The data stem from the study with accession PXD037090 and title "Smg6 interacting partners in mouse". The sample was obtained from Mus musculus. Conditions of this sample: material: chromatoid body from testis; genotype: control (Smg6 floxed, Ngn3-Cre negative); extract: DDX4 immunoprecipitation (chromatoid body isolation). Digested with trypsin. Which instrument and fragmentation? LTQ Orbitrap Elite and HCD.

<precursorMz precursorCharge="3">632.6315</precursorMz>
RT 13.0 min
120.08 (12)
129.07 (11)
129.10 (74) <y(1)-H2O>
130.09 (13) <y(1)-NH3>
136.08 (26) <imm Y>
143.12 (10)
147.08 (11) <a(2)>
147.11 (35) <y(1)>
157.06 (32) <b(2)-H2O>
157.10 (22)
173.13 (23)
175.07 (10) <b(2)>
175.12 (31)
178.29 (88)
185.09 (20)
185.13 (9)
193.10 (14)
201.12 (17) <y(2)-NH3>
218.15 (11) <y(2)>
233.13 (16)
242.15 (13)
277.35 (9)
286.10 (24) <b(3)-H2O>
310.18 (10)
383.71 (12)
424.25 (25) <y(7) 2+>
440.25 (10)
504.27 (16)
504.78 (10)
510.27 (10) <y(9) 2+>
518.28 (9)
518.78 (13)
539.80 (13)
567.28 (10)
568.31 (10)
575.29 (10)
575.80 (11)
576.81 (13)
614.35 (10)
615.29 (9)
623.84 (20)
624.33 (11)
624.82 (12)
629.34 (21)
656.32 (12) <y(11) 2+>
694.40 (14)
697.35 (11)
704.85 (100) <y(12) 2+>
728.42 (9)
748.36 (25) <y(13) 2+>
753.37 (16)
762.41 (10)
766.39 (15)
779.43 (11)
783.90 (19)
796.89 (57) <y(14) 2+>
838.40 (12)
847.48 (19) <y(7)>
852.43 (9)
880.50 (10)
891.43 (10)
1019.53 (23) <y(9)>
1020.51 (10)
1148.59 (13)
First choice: SSEPSPYEGDTRVC[Carbamidomethyl]LAK 0.99
Modifications: carbamidomethylation on C14
Chemical formula: C79H126N22O30S
Error: -0.2 ppm
Share of listed intensity explained: 44%
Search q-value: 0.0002
From protein: Tudor domain-containing protein 6 (Tdrd6, P61407)
Protein positions: 814-830
Taxon: Mus musculus
Order not fixed by the main ion series: Y7-E8, G9-D10, T11-L15